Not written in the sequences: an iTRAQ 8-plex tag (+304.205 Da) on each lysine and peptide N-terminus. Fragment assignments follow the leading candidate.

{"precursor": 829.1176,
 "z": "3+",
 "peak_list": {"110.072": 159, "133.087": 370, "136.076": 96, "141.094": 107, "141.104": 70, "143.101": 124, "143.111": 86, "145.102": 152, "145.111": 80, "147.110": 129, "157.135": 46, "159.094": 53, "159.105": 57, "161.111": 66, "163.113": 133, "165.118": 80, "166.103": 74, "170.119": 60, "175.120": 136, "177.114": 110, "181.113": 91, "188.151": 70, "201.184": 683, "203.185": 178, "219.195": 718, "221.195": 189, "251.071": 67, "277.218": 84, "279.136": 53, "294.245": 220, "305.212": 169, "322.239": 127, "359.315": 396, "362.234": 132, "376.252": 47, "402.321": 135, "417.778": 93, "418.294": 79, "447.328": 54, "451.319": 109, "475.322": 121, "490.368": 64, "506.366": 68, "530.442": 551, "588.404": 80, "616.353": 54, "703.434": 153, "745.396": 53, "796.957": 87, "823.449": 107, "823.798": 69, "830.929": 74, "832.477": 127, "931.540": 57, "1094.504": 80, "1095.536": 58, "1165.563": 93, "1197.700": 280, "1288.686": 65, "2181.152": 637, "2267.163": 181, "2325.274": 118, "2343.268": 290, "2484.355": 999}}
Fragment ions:
305.21 → tag ion
362.23 → b1
417.78 → y4(2+)
447.33 → a2
451.32 → y1
475.32 → b2
588.40 → b3
703.43 → b4
823.45 → parent-NH3(3+)
832.48 → b5
931.54 → b6
1197.70 → y7
1288.69 → b9
Best hit: GLIDEVNQDFTN[Deamidated]RINK (confidence 80%)
Neutral mass: 2484.331 Da

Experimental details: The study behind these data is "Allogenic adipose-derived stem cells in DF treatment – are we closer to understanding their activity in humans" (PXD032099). Sample: Homo sapiens. Recorded for this sample: material: wound scraping; clinical group: neuropathic diabetic foot ulcer. Digestion enzyme: trypsin. The mass spectrometer was Q Exactive. Processing: isotope clusters collapsed and converted to charge 1; other peaks left as measured.